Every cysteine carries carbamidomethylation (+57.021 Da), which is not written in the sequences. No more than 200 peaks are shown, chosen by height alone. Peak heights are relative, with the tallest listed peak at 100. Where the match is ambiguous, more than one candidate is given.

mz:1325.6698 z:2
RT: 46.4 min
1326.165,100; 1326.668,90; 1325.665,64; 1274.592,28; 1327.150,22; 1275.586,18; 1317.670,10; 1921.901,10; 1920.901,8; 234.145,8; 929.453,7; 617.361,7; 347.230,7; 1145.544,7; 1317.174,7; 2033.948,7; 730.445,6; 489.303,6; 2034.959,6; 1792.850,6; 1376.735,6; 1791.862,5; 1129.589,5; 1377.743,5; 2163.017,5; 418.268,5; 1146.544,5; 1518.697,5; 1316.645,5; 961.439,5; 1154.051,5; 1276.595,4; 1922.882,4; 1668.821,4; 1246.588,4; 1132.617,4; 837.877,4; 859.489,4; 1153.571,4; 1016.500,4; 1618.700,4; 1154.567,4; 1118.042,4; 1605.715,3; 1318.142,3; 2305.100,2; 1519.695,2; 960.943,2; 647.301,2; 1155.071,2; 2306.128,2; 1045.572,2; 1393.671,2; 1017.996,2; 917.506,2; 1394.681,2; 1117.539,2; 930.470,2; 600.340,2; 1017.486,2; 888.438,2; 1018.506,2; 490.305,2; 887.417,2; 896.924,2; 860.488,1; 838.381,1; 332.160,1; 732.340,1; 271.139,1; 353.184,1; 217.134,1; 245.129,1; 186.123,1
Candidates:
#1 LTESINRDSEEPFSSVEIQAALSK 99%
Modified residues: none
Chemical formula: C113H184N30O43
Monoisotopic mass: 2649.3134 Da
Share of listed intensity explained: 85%
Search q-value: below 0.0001
Source protein: DNA replication licensing factor MCM3 (MCM3, P25205)
Location: 768-791
Taxon: Homo sapiens
Measured neutral mass: 2649.325 Da
Order not shown by the fragments: L1-D8, P12-F13, S15-V16, S23-K24
Ions assigned: 1326.165: precursor 2+ 13C | 1326.668: precursor 2+ 13C2 | 1325.665: precursor 2+ | 1274.592: b11 | 1275.586: b11 13C | 1317.670: precursor-NH3 2+ 13C | 1921.901: b17 13C | 1920.901: b17 | 234.145: y2 | 929.453: b8 | 617.361: y6 | 347.230: y3 | 1145.544: b10 | 1317.174: precursor-NH3 2+ | 2033.948: b18 | 730.445: y7 | 489.303: y5 | 2034.959: b18 13C | 1792.850: b16 13C | 1376.735: y13 | 1791.862: b16 | 1377.743: y13 13C | 418.268: y4 | 1146.544: b10 13C | 1518.697: b13 | 1316.645: precursor-H2O 2+ | 961.439: b17 2+ 13C | 1276.595: b11 13C2 | 1246.588: a11 | 1132.617: y11 | 837.877: b15-H2O 2+ | 859.489: y8 | 1016.500: b9 | 1605.715: b14 | 1519.695: b13 13C | 960.943: b17 2+ | 647.301: int(PFSSVE) | 1045.572: y10 | 1017.996: b18 2+ 13C | 600.340: y6-NH3 | 1017.486: b18 2+ | 1018.506: b18 2+ 13C2 | 490.305: y5 13C | 887.417: b16-H2O 2+ | 860.488: y8 13C | 838.381: b15-H2O 2+ 13C | 332.160: int(PFS) | 271.139: int(QAA) | 217.134: int(PF-CO) | 245.129: int(PF)

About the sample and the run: Species sampled: Homo sapiens. The protease used was trypsin. Run on Q Exactive HF, fragmented with HCD.